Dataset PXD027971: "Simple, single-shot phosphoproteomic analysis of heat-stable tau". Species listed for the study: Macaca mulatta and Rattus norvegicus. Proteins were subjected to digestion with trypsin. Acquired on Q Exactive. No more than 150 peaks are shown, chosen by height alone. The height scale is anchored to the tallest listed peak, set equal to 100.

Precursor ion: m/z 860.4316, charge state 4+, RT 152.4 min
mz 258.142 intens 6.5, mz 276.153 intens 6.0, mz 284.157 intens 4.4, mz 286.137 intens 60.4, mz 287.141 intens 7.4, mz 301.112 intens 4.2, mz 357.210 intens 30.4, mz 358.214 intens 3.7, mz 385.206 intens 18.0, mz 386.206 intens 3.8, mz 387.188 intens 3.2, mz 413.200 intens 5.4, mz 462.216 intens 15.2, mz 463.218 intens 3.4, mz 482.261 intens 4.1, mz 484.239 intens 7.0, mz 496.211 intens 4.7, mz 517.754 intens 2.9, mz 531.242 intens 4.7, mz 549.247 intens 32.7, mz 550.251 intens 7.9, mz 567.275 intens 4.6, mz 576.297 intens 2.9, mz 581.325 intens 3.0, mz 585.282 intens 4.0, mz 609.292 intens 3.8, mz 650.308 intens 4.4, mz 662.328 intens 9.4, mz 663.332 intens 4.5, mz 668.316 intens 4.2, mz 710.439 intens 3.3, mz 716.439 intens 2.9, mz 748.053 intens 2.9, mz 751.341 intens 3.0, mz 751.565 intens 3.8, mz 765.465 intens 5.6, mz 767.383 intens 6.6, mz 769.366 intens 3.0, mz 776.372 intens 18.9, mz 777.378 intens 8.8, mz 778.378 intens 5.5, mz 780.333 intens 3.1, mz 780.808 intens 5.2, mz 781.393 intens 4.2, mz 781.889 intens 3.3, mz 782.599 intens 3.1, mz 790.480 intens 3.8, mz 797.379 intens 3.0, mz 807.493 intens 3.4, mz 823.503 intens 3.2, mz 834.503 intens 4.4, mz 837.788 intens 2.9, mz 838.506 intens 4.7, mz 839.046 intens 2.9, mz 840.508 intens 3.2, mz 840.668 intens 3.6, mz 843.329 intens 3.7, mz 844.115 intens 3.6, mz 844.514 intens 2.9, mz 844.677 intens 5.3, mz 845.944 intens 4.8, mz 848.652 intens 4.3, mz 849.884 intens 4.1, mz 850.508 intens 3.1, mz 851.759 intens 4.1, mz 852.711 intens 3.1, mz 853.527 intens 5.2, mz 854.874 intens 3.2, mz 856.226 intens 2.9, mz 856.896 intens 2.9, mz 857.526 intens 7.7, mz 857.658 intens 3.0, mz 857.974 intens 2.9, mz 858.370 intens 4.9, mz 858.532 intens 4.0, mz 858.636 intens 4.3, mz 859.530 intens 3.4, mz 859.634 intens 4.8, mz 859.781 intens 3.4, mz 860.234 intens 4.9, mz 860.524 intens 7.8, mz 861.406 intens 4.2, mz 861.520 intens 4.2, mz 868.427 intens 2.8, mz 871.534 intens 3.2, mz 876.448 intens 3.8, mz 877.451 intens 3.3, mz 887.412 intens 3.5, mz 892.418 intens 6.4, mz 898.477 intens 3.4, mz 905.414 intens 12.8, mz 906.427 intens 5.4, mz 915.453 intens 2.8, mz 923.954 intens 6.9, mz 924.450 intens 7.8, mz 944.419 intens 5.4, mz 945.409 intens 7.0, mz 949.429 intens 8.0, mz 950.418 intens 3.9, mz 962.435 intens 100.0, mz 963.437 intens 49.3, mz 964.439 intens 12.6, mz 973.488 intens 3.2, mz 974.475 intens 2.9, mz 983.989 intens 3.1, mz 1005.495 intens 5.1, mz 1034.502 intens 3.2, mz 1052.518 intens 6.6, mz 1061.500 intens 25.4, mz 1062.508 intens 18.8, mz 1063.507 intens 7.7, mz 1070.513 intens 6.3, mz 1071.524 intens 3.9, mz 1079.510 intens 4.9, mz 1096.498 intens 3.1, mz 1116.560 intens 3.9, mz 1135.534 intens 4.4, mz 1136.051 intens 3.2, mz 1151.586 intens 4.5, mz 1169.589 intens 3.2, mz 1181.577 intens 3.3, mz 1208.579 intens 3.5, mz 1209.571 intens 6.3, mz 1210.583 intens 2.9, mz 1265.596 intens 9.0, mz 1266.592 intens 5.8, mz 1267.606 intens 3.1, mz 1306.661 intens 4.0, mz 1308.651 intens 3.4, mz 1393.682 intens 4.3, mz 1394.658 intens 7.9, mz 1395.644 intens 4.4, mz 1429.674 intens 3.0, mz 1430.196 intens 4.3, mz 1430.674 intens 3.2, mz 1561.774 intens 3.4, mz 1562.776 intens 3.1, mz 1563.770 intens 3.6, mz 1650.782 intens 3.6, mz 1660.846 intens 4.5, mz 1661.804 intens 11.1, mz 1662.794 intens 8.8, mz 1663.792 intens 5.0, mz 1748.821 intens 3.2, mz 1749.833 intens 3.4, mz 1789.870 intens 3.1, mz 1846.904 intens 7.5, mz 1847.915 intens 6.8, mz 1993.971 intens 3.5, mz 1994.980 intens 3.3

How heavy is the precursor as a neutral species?
Using (m/z − 1.00728) × 4, the mass is 3437.697 Da.

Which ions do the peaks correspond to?
a3 = 258.142 | y2 = 276.153 | int PVS = 284.157 | b3 = 286.137 | b3 iso1 = 287.141 | int GEN = 301.112 | a4 = 357.210 | a4 iso1 = 358.214 | b4 = 385.206 | b4 iso1 = 386.206 | y3-H2O = 387.188 | int PVSE = 413.200 | y4 = 462.216 | y4 iso1 = 463.218 | b5 = 482.261 | int PVSEA = 484.239 | y5-H2O = 531.242 | y5 = 549.247 | y5 iso1 = 550.251 | b6 = 581.325 | int PVSEAT = 585.282 | y6 = 662.328 | y6 iso1 = 663.332 | y7 = 776.372 | y7 iso1 = 777.378 | y7 iso2 = 778.378 | b9 = 868.427 | y8-H2O = 887.412 | y8 = 905.414 | y9-H2O = 944.419 | y9-NH3 = 945.409 | y9 = 962.435 | y9 iso1 = 963.437 | y9 iso2 = 964.439 | b20++ = 973.488 | b11-H2O = 1052.518 | y10 = 1061.500 | y10 iso1 = 1062.508 | y10 iso2 = 1063.507 | y22++ = 1135.534 | b12-H2O = 1151.586 | b12 = 1169.589 | y11 = 1208.579 | y12 = 1265.596 | y12 iso1 = 1266.592 | y28++ = 1429.674 | y16 = 1661.804 | y16 iso1 = 1662.794 | y16 iso2 = 1663.792 | y17 = 1748.821 | y17 iso1 = 1749.833

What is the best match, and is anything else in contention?
VADVPVSEATTVLGDVHSPAVEGFVGENISGEEK [almost certain]

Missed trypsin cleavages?
No, none.

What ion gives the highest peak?
The signal at m/z 962.435 corresponds to y9, namely the last 9 residues (GENISGEEK), charge 1+.